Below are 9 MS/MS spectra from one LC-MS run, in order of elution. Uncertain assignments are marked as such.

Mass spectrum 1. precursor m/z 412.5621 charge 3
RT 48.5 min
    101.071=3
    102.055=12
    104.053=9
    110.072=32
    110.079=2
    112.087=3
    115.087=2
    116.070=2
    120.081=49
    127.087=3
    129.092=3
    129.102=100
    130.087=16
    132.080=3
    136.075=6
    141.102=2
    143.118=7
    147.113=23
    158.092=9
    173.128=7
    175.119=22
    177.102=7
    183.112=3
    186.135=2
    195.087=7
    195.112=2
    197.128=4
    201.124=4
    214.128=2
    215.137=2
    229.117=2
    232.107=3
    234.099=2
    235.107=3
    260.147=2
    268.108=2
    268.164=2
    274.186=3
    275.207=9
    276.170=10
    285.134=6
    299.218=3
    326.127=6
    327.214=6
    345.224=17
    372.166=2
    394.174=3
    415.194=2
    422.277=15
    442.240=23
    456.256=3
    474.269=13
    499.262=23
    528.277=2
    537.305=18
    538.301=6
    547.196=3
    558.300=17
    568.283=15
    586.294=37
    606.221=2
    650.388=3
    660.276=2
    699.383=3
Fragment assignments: 147.11 = y1 +K, 275.21 = y2 +K, 422.28 = y3 +F, 537.31 = y4 +D, 650.39 = y5 +L, 214.13 = b1 +(+57.02)-R, 327.21 = b2 +I, 442.24 = b3 +D, 499.26 = b4 +G, 586.29 = b5 +S, 699.38 = b6 +L, 129.10 = y1-18, 130.09 = y1-17, 260.15 = y4-18^2, 568.28 = b5-18, 285.13 = b5-17^2, 186.14 = a1, 299.22 = a2, 558.30 = a5, 173.13 = SL-28 internal, 183.11 = SL-18 internal, 201.12 = SL internal, 229.12 = ID internal, 276.17 = FK internal, 112.09 = Imm-R-17, 120.08 = Imm-F
Best hit: (+57.02)-RIDGSLDFKK - 0.90

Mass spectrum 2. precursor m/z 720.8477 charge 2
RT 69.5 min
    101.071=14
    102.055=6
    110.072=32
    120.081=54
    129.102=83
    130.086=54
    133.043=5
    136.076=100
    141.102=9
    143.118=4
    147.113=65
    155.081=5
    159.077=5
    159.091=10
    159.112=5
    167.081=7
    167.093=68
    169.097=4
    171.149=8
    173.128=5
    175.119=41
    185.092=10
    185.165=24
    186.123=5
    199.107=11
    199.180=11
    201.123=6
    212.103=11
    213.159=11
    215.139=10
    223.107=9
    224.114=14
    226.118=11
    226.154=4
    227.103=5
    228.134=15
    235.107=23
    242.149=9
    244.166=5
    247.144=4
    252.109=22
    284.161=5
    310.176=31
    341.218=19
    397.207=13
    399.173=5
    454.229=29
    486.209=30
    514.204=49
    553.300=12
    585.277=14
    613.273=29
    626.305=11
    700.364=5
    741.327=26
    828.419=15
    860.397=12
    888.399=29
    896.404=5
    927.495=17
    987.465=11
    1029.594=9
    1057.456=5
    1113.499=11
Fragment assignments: 147.11 = y1 +K, 310.18 = y2 +Y, 397.21 = y3 +S, 454.23 = y4 +G, 553.30 = y5 +V, 700.36 = y6 +F, 828.42 = y7 +Q, 927.50 = y8 +V, 514.20 = b4, 613.27 = b5 +V, 741.33 = b6 +Q, 888.40 = b7 +F, 987.47 = b8 +V, 129.10 = y1-18, 130.09 = y1-17, 1113.50 = b10-18, 235.11 = a2, 486.21 = a4, 585.28 = a5, 224.11 = GH(+57.02)-28 internal, 228.13 = VQ internal, 247.14 = FV internal, 252.11 = GH(+57.02) internal, 101.07 = Imm-Q, 110.07 = Imm-H, 120.08 = Imm-F, 136.08 = Imm-Y
Best hit: DFGH(+57.02)VQFVGSYK - 0.40; (+57.02)-DFGHVQFVGSYK - 0.20; D(+57.02)FGHVQFVGSYK - 0.10; anything else - 0.30

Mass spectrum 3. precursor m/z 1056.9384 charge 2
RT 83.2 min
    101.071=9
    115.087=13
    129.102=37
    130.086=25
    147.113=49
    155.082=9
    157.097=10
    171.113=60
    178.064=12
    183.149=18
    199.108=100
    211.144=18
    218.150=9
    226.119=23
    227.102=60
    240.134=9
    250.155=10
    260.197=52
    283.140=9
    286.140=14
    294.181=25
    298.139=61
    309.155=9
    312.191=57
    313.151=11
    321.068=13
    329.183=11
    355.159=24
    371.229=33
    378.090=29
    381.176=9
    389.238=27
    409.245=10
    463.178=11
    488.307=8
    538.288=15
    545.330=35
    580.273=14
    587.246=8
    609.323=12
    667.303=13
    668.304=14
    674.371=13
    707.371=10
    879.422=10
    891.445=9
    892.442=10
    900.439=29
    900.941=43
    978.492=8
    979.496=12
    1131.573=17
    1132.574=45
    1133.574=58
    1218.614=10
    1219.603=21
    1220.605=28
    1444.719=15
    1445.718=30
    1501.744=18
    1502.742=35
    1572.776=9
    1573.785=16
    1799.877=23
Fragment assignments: 147.11 = y1 +K, 218.15 = y2 +A, 707.37 = y6, 879.42 = y8 +GN(+0.98), 321.07 = b2 +C(+57.02)C(+57.02), 378.09 = b3 +G, 129.10 = y1-18, 130.09 = y1-17, 329.18 = y3-18
Best hit: C(+57.02)C(+57.02)GLENGAADWGN(+0.98)NFVEAK - 0.50; C(+57.02)C(+57.02)GLEN(+0.98)GAADWGNNFVEAK - 0.20; anything else - 0.30

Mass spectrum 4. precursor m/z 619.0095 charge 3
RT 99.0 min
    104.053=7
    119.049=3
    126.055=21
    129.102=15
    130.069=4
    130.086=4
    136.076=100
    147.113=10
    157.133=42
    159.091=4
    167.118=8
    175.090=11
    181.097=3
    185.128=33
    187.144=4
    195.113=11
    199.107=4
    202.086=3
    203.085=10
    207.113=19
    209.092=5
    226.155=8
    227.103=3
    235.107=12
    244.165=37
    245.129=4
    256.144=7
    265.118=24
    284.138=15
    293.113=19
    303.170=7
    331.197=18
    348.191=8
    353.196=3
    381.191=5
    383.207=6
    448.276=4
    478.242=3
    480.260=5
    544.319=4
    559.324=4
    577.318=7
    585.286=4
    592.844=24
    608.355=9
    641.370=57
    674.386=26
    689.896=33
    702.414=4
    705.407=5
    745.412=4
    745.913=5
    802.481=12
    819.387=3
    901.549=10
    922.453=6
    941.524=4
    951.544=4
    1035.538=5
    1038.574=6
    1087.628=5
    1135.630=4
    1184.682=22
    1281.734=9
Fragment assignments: 147.11 = y1 +K, 244.17 = y2 +P, 331.20 = y3 +S, 674.39 = y6 +PFV, 802.48 = y7 +K, 901.55 = y8 +V, 1087.63 = y9 +W, 544.32 = y9^2, 1184.68 = y10 +P, 592.84 = y10^2, 1281.73 = y11 +P, 641.37 = y11^2, 689.90 = y12^2 +P, 185.13 = b2 +IA, 348.19 = b3 +Y, 129.10 = y1-18, 130.09 = y1-17, 226.16 = y2-18, 559.32 = y5-18, 745.41 = y13-18^2, 167.12 = b2-18, 1035.54 = b9-18, 157.13 = a2, 195.11 = PP internal, 199.11 = EP-28 internal, 207.11 = AY-28 internal, 209.09 = EP-18 internal, 227.10 = EP internal, 235.11 = AY internal, 245.13 = PF internal, 256.14 = PW-28 internal, 265.12 = YE-28 internal, 284.14 = PW internal, 293.11 = YE internal, 381.19 = PPW internal, 383.21 = PWV internal, 478.24 = PPPW internal, 480.26 = PPWV internal, 608.36 = PPWVK internal, 705.41 = PPPWVK internal, 136.08 = Imm-Y, 159.09 = Imm-W, 745.91 = y13-18^2 M+1
Best hit: IAYEPPPWVKPFVSPK - 0.99

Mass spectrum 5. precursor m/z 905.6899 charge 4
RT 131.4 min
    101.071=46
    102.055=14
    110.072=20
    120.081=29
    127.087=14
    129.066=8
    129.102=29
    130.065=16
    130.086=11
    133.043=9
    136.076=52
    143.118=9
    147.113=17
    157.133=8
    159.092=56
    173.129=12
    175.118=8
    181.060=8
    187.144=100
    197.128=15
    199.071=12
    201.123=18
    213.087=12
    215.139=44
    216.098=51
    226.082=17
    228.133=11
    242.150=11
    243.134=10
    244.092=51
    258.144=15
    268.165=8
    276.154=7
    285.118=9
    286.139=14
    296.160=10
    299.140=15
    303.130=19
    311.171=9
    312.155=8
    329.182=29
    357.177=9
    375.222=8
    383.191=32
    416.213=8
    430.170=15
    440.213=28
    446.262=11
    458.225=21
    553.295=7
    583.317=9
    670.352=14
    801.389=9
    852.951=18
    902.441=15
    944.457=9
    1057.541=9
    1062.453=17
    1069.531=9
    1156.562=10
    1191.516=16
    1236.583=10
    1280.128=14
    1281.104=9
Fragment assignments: 147.11 = y1 +K, 276.15 = y2 +E, 375.22 = y3 +V, 446.26 = y4 +A, 583.32 = y5 +H, 670.35 = y6 +S, 801.39 = y7 +M, 902.44 = y8 +T, 1062.45 = y9 +C(+57.02), 1191.52 = y10 +E, 1236.58 = y21^2, 1280.13 = y22^2 +S, 215.14 = b2 +TL, 329.18 = b3 +N, 458.23 = b4 +E, 129.10 = y1-18, 130.09 = y1-17, 258.14 = y2-18, 197.13 = b2-18, 311.17 = b3-18, 312.16 = b3-17, 440.21 = b4-18, 187.14 = a2, 173.13 = IS-28 internal, 201.12 = IS internal, 213.09 = PD internal, 216.10 = SQ internal, 226.08 = NE-18 internal, 228.13 = LN internal, 242.15 = QI internal, 243.13 = LE internal, 244.09 = NE internal, 285.12 = SSQ-18 internal, 303.13 = SSQ internal, 357.18 = LNE internal, 416.21 = SSQI internal, 430.17 = NEW internal, 101.07 = Imm-Q, 102.06 = Imm-E, 110.07 = Imm-H, 120.08 = Imm-F, 133.04 = Imm-C(cam), 159.09 = Imm-W
Best hit: TLNEWSSQISPDLVREFPDVLEC(+57.02)TMSHAVEK at M+2 - 0.98

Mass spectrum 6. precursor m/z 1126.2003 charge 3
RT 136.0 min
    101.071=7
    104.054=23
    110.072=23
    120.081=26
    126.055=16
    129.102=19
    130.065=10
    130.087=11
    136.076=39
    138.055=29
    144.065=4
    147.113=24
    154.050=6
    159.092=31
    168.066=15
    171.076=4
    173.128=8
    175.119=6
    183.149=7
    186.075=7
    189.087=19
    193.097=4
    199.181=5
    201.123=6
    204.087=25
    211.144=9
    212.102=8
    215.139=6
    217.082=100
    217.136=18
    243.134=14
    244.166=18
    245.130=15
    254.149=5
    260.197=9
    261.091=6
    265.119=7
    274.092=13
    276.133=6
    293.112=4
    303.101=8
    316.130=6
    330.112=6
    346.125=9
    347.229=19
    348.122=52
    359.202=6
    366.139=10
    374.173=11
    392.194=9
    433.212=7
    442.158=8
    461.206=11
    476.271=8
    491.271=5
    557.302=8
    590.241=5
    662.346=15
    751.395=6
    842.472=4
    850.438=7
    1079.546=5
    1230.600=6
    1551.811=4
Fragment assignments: 147.11 = y1 +K, 260.20 = y2 +I, 347.23 = y3 +S, 476.27 = y4 +E, 662.35 = y5 +W, 1079.55 = y17^2, 217.08 = b2 +SE, 348.12 = b3 +M, 461.21 = b4 +I, 129.10 = y1-18, 130.09 = y1-17, 330.11 = b3-18, 189.09 = a2, 433.21 = a4, 173.13 = SI-28 internal, 201.12 = SI internal, 215.14 = IE-28 internal, 217.14 = MI-28 internal, 243.13 = IE internal, 245.13 = MI internal, 261.09 = EM internal, 265.12 = EY-28 internal, 293.11 = EY internal, 316.13 = WE internal, 374.17 = EMI internal, 442.16 = YYD internal, 104.05 = Imm-M, 136.08 = Imm-Y, 159.09 = Imm-W
Best hit: SEMIEYYDVSGC(+57.02)YILRPWSYSIWESIK at M+2 - 0.90

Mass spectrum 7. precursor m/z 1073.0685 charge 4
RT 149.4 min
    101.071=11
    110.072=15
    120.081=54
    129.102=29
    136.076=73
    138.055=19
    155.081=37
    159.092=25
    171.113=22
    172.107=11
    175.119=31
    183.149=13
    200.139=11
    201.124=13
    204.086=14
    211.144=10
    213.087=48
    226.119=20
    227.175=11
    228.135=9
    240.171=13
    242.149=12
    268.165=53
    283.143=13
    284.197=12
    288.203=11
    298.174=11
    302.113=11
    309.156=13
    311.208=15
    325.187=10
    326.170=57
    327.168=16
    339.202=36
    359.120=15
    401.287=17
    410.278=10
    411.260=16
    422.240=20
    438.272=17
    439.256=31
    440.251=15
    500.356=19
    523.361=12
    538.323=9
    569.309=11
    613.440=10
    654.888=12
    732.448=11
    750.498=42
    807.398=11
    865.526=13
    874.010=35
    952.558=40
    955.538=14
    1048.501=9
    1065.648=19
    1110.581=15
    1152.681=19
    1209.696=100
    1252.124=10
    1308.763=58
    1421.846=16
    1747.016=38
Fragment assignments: 175.12 = y1 +R, 288.20 = y2 +L, 401.29 = y3 +L, 500.36 = y4 +V, 613.44 = y5 +I, 750.50 = y6 +H, 865.53 = y7 +D, 952.56 = y8 +S, 1065.65 = y9 +L, 1152.68 = y10 +S, 1209.70 = y11 +G, 1308.76 = y12 +V, 654.89 = y12^2, 1421.85 = y13 +L, 1747.02 = y16 +PDL, 874.01 = y16^2, 955.54 = y17^2 +Y, 171.11 = b2 +LG, 284.20 = b3 +L, 438.27 = b5 +PG, 410.28 = a5, 155.08 = PG internal, 183.15 = LP-28 internal, 200.14 = NL-28 internal, 201.12 = SL internal, 211.14 = LP internal, 213.09 = PD internal, 227.18 = LL internal, 228.14 = NL internal, 242.15 = GLA internal, 268.17 = GLP internal, 325.19 = GLPG internal, 326.17 = PDL internal, 339.20 = PGLA internal, 359.12 = DEN internal, 439.26 = PDLL internal, 440.25 = PGLAT internal, 538.32 = PDLLV internal, 110.07 = Imm-H, 120.08 = Imm-F, 136.08 = Imm-Y
Best hit: LGLPGLATFGYSLSGKMDVDENLYPDLLVGSLSDHIVLLR at M+1 - 0.80; LGLPGLATFGYSLSGKMDVDEN(+0.98)LYPDLLVGSLSDHIVLLR - 0.10

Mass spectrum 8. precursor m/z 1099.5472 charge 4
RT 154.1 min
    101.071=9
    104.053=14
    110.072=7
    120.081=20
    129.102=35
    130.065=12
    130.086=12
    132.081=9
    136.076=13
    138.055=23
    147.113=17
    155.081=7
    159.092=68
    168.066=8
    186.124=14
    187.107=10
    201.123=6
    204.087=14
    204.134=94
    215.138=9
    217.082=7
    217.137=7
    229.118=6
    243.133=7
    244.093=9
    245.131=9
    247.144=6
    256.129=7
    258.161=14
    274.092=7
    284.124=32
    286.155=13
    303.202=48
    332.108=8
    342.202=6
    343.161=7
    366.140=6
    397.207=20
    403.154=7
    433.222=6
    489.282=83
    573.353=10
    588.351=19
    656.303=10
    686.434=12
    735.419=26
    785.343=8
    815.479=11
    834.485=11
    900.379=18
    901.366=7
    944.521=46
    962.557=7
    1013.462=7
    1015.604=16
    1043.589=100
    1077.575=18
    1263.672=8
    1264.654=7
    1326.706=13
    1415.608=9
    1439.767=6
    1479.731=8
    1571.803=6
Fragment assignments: 147.11 = y1 +K, 204.13 = y2 +G, 303.20 = y3 +V, 489.28 = y4 +W, 588.35 = y5 +V, 735.42 = y6 +F, 834.49 = y7 +V, 1077.58 = y9 +DQ, 1479.73 = y12 +DTW, 573.35 = b5, 686.43 = b6 +I, 815.48 = b7 +E, 944.52 = b8 +E, 1043.59 = b9 +V, 1326.71 = b12 +PGE, 129.10 = y1-18, 130.09 = y1-17, 186.12 = y2-18, 187.11 = y2-17, 155.08 = PG internal, 201.12 = EV-28 internal, 215.14 = IE-28 internal, 217.08 = TD internal, 217.14 = LM-28 internal, 229.12 = EV internal, 243.13 = IE internal, 244.09 = DQ internal, 245.13 = LM internal, 247.14 = FV internal, 258.16 = VW-28 internal, 284.12 = PGE internal, 286.16 = VW internal, 332.11 = TDD internal, 342.20 = VIE internal, 343.16 = DQV internal, 397.21 = PGEL internal, 433.22 = FVW internal, 656.30 = PGELMQ internal, 101.07 = Imm-Q, 104.05 = Imm-M, 120.08 = Imm-F, 159.09 = Imm-W
Best hit: IGRFVIEEVPGELMQEDLATDDVMLLDTWDQVFVWVGK at M+2 - 0.75; IGRFVIEEVPGELMQ(+0.98)EDLATDDVMLLDTWDQVFVWVGK at M+1 - 0.15

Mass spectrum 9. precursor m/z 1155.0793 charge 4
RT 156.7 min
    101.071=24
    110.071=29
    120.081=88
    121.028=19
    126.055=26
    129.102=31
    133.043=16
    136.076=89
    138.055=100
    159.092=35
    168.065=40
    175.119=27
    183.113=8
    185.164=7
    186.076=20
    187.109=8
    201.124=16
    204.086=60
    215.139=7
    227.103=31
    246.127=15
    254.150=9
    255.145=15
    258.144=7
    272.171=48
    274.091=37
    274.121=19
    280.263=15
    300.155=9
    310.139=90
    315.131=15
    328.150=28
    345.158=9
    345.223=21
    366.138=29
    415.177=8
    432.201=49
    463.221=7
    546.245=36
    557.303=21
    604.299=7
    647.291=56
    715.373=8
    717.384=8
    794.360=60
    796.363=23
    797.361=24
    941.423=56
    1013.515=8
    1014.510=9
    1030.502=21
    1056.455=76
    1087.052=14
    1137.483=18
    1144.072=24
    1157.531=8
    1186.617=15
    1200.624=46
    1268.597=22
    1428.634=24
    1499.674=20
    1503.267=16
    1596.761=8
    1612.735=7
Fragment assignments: 175.12 = y1 +R, 272.17 = y2 +P, 432.20 = y3 +C(+57.02), 546.25 = y4 +N, 647.29 = y5 +T, 794.36 = y6 +F, 941.42 = y7 +F, 1056.46 = y8 +D, 1268.60 = y10 +LV, 1428.63 = y11 +C(+57.02), 1499.67 = y12 +A, 1013.52 = b16^2, 1087.05 = b17^2 +F, 1144.07 = b18^2 +N, 1200.62 = b19^2 +L, 255.15 = y2-17, 415.18 = y3-17, 215.14 = TL internal, 227.10 = PE internal, 246.13 = C(+57.02)L-28 internal, 274.12 = C(+57.02)L internal, 310.14 = PET-18 internal, 328.15 = PET internal, 345.16 = LAC(+57.02) internal, 604.30 = PETYL internal, 717.38 = PETYLL internal, 101.07 = Imm-Q, 120.08 = Imm-F, 133.04 = Imm-C(cam), 136.08 = Imm-Y
Best hit: FIQRDDTERFYILNTLFNLPETYLLAC(+57.02)LVDFFTNC(+57.02)PR at M+2 - 0.90

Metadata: Species in the dataset: Homo sapiens and Mus musculus. Sample details: strain: Pan02 (pancreatic cancer cell line); material: exosomes from cell culture supernatant; extract: sequential ultracentrifugation, tryptic digest. Proteolysis: trypsin. Peptide fragmentation: HCD.